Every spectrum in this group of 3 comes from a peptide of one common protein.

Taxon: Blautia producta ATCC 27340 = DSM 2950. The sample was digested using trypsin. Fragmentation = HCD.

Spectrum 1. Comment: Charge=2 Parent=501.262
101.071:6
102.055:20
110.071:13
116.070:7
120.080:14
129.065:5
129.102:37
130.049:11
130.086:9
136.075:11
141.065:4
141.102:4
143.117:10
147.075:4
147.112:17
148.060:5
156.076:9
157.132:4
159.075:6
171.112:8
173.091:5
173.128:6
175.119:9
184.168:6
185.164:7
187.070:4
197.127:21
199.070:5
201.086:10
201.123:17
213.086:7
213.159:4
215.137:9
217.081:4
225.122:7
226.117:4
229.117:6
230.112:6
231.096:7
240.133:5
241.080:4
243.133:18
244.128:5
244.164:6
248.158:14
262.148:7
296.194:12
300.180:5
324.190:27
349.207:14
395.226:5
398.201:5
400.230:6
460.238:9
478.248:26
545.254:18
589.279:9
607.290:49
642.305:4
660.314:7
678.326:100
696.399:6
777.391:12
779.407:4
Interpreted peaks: 147.112: y1 | 248.158: y2 | 349.207: y3 | 478.248: y4 | 607.290: y5 | 678.326: y6 | 777.391: y7 | 225.122: b2 | 324.190: b3 | 395.226: b4 | 129.102: y1-H2O | 130.086: y1-NH3 | 460.238: y4-H2O | 589.279: y5-H2O | 660.314: y6-H2O | 197.127: a2 | 296.194: a3 | 143.117: int(VA-CO) | 171.112: int(VA) | 173.091: int(AE-CO) | 185.164: int(LV-CO) | 201.086: int(AE) | 213.086: int(ET-H2O) | 213.159: int(LV) | 231.096: int(ET) | 101.071: imm(Q) | 102.055: imm(E)
Best hit: (pyro)-QLVAEETTK (almost certain, 99%)

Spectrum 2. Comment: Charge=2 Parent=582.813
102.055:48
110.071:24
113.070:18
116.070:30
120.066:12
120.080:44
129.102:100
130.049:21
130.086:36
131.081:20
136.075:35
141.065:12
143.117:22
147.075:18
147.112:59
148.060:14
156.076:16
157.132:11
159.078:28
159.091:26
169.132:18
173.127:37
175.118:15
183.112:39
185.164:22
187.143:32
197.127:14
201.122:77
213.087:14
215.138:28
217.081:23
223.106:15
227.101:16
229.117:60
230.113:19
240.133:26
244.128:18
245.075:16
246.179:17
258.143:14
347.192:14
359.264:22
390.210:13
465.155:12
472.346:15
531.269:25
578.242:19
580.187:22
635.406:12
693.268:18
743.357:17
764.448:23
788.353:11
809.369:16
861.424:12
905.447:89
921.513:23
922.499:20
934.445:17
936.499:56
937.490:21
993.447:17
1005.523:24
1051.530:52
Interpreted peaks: 147.112: y1 | 246.179: y2 | 359.264: y3 | 472.346: y4 | 635.406: y5 | 764.448: y6 | 936.499: y8 | 1051.530: y9 | 229.117: b2 | 693.268: b6 | 129.102: y1-H2O | 130.086: y1-NH3 | 201.122: a2 | 258.143: a3 | 102.055: imm(E) | 136.075: imm(Y)
Best hit: LDGDEYIIVK (almost certain, 99%)

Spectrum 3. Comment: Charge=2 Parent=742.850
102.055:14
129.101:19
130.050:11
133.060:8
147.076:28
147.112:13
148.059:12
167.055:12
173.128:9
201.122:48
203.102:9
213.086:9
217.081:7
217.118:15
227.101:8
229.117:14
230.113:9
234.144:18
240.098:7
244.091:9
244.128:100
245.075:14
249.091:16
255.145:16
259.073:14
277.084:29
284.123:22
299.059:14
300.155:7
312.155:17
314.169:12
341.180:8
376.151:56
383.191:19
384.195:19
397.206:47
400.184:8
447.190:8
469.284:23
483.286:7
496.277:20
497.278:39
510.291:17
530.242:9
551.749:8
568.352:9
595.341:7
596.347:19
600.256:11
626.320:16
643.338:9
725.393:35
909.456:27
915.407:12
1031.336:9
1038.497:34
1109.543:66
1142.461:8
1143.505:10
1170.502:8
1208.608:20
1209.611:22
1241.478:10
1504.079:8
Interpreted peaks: 147.112: y1 | 234.144: y2 | 397.206: y3 | 510.291: y4 | 909.456: y8 | 1038.497: y9 | 1109.543: y10 | 1208.608: y11 | 277.084: b2 | 376.151: b3 | 447.190: b4 | 129.101: y1-H2O | 217.118: y2-NH3 | 213.086: b2-CH4SO | 259.073: b2-H2O | 312.155: b3-CH4SO | 383.191: b4-CH4SO | 249.091: a2 | 300.155: int(EVA) | 102.055: imm(E) | 1209.611: y11 isotope
Best hit: M(ox)EVAEGDQVIYSK (almost certain, 99%)

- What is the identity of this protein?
  Co-chaperonin GroES (groES, A0ABX6JC23).

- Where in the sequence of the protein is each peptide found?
  QLVAEETTK (14-22), MEVAEGDQVIYSK (56-68), LDGDEYIIVK (76-85).

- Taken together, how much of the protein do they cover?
  They cover 32 of 94 residues (34%).